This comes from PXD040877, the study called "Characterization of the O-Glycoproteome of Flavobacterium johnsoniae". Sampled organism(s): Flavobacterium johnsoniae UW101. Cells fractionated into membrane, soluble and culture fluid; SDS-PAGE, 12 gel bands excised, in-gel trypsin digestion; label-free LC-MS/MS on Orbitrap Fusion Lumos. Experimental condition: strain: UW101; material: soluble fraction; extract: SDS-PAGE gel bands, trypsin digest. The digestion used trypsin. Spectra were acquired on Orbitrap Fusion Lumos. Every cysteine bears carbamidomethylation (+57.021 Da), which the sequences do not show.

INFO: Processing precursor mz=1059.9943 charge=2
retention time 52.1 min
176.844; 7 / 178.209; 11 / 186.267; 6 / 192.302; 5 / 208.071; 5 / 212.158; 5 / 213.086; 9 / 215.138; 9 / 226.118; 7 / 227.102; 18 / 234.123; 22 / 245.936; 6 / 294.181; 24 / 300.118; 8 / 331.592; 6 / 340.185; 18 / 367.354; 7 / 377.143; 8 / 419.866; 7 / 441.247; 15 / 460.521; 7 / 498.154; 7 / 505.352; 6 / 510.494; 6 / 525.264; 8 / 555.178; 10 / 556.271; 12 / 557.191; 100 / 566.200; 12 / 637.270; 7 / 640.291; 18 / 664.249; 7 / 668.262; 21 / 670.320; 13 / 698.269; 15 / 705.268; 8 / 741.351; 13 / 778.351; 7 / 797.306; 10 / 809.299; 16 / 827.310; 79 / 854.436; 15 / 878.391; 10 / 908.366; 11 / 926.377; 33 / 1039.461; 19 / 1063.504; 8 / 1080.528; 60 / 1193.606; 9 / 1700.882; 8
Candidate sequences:
- NFPDSIEVIPELANDFFK, carrying an aluminium ion in place of three protons (+23.958 Da) at an undetermined site (0.90)
Measured neutral mass: 2117.974 Da
Fragment annotation:
mz,ion
227.102,internal PE
234.123,a2
294.181,y2
340.185,internal IPE
377.143,internal NDF
441.247,y3
498.154,b4
525.264,internal PELAN
556.271,y4
566.200,internal PD(+23.96)SIE
640.291,internal PELAND
670.320,y5
698.269,b6
741.351,y6
809.299,b7-H2O
827.310,b7
854.436,y7
908.366,b8-H2O
926.377,b8
1039.461,b9
1063.504,y9-NH3
1080.528,y9
1193.606,y10